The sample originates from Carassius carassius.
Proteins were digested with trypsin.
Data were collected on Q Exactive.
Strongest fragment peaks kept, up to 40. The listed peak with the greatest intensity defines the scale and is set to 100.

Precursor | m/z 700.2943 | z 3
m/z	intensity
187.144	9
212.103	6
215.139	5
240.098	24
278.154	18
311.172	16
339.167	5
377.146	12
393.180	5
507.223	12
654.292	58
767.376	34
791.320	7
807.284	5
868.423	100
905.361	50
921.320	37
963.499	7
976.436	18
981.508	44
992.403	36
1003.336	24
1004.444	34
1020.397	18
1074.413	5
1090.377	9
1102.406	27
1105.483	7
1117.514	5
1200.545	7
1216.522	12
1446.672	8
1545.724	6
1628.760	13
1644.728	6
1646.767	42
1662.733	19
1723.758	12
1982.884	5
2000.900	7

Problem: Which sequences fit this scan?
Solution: AS(+79.97)GVT(+79.97)VDDNVLTIFNDMK
Reliability: good

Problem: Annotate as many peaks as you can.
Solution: 868.42 [y7], 654.29 [y5], 981.51 [y8], 767.38 [y6], 278.15 [y2], 1020.40 [b10-H3PO4], 1723.76 [b16-H3PO4], 377.15 [internal-FND], 507.22 [y4], 187.14 [internal-LT-CO], 963.50 [y8-H2O], 393.18 [y3], 215.14 [internal-LT]

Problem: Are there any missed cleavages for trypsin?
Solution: No.

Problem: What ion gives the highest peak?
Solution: m/z 868.423 represents y7, namely the last 7 residues (TIFNDMK), charge 1+.